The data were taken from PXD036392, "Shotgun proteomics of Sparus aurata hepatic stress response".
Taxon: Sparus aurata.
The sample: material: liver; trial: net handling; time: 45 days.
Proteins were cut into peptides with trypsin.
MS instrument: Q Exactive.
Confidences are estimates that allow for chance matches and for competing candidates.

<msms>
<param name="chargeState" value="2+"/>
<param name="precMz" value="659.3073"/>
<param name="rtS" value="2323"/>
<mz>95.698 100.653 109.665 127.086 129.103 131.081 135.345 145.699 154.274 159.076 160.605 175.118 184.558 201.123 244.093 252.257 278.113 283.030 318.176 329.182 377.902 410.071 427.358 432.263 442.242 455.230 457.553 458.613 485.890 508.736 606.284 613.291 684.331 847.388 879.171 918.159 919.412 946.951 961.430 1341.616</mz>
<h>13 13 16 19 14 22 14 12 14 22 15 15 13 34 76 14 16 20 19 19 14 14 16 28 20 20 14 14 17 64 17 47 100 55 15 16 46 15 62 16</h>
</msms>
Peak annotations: y_1 at 175.118 | y_5 at 613.291 | y_6 at 684.331 | y_7 at 847.388 | y_8 at 961.430 | b_3 at 244.093
Assignment: AGDINYASSTYR
How sure: 0.99
PTMs: none; Formula: C56H84N16O21; Monoisotopic mass: 1316.5997 Da; Bond coverage: 6 of 11; Species: Sparus aurata; Neutral mass: 1316.600 Da